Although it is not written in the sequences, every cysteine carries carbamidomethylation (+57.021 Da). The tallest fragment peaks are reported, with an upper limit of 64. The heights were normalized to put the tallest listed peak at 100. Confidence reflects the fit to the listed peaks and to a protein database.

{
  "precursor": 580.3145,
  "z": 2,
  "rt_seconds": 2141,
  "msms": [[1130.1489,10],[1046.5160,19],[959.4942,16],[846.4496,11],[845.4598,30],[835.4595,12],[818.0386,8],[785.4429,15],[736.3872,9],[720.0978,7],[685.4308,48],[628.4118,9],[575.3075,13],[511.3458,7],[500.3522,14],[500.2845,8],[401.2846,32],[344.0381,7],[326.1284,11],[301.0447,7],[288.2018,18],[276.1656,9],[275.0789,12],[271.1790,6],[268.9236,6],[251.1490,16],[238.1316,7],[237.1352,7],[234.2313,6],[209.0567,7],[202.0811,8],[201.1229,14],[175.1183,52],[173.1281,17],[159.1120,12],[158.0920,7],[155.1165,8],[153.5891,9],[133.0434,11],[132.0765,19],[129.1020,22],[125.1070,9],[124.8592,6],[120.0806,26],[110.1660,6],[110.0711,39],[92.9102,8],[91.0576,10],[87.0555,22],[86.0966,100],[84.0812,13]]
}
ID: LSNCGQVLLR
Confidence in the match: secure, 99%
Calculated monoisotopic mass: 1158.6179 Da
Precursor error: -3.0 ppm
Share of listed intensity explained: 52%
Backbone bonds with an ion: 8 of 9
Source protein: Alanine racemase (alr, A0A0K2GBC5)
Species: Nitrospira moscoviensis
Identified fragments: imm L/I 86.0966, imm N 87.0555, imm C(cam) 133.0434, y1-NH3 158.0920, a2 173.1281, y1 175.1183, b2 201.1229, internal SN 202.0811, y2-NH3 271.1790, internal NC 275.0789, y2 288.2018, y3 401.2846, y4 500.3522, y5 628.4118, y6 685.4308, y7 845.4598, y8 959.4942

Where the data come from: This sample is of Nitrospira moscoviensis origin. Sample conditions: run type: fraction series; strain: M-1; genome: NZ_CP011801.1; material: cells; medium: NOB mineral salts medium with nitrite; setting: membrane bioreactor, steady state; extract: soluble protein fraction, high pH reversed-phase fractionated; fraction: high pH fraction 5. Cleaved with trypsin. Instrument: Q Exactive.